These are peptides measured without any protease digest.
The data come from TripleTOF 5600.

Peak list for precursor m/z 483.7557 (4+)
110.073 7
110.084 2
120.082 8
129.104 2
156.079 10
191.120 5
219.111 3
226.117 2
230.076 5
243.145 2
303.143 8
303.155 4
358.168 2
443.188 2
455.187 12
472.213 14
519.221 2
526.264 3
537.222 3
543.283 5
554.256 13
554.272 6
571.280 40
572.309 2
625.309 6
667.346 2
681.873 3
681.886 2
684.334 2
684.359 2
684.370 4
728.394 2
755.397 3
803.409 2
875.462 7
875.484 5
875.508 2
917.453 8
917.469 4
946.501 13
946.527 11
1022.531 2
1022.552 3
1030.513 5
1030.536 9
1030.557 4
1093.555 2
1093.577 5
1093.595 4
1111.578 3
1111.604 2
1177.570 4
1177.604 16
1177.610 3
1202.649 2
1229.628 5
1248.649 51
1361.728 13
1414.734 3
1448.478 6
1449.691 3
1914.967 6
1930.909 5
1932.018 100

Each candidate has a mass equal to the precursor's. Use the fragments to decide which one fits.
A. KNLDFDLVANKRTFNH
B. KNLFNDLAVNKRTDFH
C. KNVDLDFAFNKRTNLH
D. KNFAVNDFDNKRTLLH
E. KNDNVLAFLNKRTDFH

Best fit: E
b and y ions matched: 3 for A, 7 for B, 2 for C, 3 for D and 15 for E.

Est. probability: 0.99
Annotated peaks: {"1248.649": "y10", "571.280": "b5", "472.213": "b4", "1361.728": "y11", "554.256": "b5-NH3", "455.187": "b4-NH3", "156.079": "y1", "1030.536": "y8", "120.082": "immonium F", "917.453": "y7", "303.143": "y2", "110.073": "immonium H", "543.283": "a5", "230.076": "ND internal", "684.370": "b6", "1177.610": "y9", "1111.578": "b10-H2O", "219.111": "AF internal", "755.397": "b7", "358.168": "b3", "243.145": "b2", "667.346": "b6-NH3", "803.409": "y6", "443.188": "NDNV internal", "519.221": "y4", "226.117": "b2-NH3"}